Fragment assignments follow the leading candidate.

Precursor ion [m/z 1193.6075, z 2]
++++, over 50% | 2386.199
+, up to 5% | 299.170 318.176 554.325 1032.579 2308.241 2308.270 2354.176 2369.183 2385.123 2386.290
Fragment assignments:
318.176,y(3)
1032.579,y(10)
299.170,b(3)
554.325,b(6)
Leading candidate: VAQLAAQYSEYEPVKGSFVNGK via the M+1 peak (prob. 50%) / VAQLAAQ[+0.9840]YSEYEPVKGSFVNGK (prob. 5%)
Deamidation and a 13C precursor both add about 1 Da.

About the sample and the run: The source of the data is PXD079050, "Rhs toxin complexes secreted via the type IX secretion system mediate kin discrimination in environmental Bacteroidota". Sample: Chryseobacterium nematophagum. Sample details: material: culture supernatant (secreted proteins); genotype: wild type; time: overnight culture; extract: TCA precipitation. For digestion, trypsin was used. Tandem mass spectra were obtained on timsTOF HT.